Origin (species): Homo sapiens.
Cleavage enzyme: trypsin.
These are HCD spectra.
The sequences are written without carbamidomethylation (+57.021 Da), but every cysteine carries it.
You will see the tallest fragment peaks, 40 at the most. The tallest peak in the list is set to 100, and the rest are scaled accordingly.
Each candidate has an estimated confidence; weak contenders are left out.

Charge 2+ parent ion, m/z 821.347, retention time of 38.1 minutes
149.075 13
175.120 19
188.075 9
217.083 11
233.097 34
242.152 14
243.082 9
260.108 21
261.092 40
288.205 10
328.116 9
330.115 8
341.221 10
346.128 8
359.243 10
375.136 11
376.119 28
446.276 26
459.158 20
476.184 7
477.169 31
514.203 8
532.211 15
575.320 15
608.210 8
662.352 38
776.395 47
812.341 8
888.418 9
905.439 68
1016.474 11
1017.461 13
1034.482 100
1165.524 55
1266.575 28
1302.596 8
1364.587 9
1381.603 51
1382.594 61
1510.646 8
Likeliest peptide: MQ(deam)DTMEENSESALR 99%
Modified residues: deamidation on Q2; Chemical formula: C63H104N18O29S2; Explained intensity: 79%; Bond coverage: 13 of 13; Protein match: Tyrosine-protein phosphatase non-receptor type 2 (PTPN2, P17706); Position in protein: 337-350; Precursor neutral mass: 1640.679 Da
Fragment assignments:
- y1, 175.120
- internal DT, 217.083
- a2, 233.097
- b2-H2O, 243.082
- b2, 261.092
- y2, 288.205
- internal Q(deam)DT-H2O, 328.116
- internal Q(deam)DT, 346.128
- y3, 359.243
- b3, 376.119
- y4, 446.276
- b4-H2O, 459.158
- b4, 477.169
- y5, 575.320
- b5, 608.210
- y6, 662.352
- y7, 776.395
- precursor-H2O^2, 812.341
- y8-NH3, 888.418
- y8, 905.439
- y9-H2O, 1016.474
- y9-NH3, 1017.461
- y9, 1034.482
- y10, 1165.524
- y11, 1266.575
- y12, 1381.603
- y13, 1510.646